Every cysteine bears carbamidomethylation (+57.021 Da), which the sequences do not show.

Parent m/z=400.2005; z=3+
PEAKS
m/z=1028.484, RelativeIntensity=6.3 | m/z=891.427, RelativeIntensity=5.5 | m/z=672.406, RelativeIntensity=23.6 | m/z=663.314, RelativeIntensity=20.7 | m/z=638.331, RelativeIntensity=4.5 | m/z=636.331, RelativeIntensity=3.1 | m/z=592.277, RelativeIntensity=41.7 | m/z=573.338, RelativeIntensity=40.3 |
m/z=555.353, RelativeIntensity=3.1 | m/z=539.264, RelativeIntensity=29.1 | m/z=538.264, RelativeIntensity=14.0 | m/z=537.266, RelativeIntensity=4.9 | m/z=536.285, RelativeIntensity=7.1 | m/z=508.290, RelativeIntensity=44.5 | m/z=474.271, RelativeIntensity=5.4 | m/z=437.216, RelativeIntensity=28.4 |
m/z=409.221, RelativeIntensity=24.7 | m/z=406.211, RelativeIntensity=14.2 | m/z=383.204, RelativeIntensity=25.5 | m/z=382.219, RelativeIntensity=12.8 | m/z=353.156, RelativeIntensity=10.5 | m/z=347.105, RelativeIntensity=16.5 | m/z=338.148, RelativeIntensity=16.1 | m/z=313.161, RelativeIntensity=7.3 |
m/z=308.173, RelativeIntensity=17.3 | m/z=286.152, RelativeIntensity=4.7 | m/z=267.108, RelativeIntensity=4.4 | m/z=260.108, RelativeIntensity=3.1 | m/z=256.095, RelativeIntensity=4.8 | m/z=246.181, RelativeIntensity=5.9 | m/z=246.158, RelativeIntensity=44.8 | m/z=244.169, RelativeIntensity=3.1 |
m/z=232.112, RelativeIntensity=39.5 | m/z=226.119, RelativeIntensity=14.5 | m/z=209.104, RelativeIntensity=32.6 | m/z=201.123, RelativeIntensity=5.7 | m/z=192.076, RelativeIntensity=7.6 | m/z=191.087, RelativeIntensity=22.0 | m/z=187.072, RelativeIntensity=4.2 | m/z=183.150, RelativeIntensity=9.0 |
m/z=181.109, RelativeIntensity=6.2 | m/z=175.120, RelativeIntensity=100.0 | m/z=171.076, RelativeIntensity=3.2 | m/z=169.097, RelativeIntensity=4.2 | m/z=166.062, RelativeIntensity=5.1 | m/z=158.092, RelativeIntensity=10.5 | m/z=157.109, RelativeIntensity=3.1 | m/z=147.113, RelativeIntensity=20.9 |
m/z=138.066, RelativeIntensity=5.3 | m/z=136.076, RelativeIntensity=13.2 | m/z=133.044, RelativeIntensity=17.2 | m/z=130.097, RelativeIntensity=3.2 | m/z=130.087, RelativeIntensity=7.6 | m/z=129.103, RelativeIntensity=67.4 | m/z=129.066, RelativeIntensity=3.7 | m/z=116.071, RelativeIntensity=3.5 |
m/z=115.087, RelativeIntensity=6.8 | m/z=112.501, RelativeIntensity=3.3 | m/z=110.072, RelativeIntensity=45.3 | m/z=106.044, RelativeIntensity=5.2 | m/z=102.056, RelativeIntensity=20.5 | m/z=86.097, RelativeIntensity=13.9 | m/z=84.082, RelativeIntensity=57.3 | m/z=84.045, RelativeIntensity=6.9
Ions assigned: 147.113 (y1), 246.181 (y2), 406.211 (y3), 592.277 (y5), 663.314 (y6), 891.427 (y8), 1028.484 (y9), 308.173 (b3), 437.216 (b4), 536.285 (b5), 129.103 (y1-H2O), 130.087 (y1-NH3), 409.221 (a4), 508.290 (a5), 338.148 (internal AHE), 347.105 (internal GEC), 84.045 (imm E-H2O), 84.082 (imm K-NH3), 102.056 (imm E), 110.072 (imm H), 133.044 (imm C(cam))
Proposed peptides: {"VAHEVAGECVK": "high, 99%"}
Modifications: only the fixed ones
Chemical formula: C50H83N15O17S
Theoretical neutral mass: 1197.5812 Da
Share of listed intensity explained: 46%
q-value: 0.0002
Taxon: Streptomyces rimosus
Order not fixed by the main ion series: V1-A2, G7-E8

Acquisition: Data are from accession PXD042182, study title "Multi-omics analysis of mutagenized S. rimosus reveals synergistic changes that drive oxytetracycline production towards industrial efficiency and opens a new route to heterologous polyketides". Sample species: Streptomyces rimosus subsp. rimosus. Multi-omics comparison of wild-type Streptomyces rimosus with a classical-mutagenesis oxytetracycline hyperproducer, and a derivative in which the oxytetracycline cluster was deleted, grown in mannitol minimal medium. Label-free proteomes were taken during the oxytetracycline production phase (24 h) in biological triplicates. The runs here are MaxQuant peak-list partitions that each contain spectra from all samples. Proteins were subjected to digestion with trypsin. What were the spectra measured on? Q Exactive HF. Processing: isotope clusters collapsed and converted to charge 1; other peaks left as measured.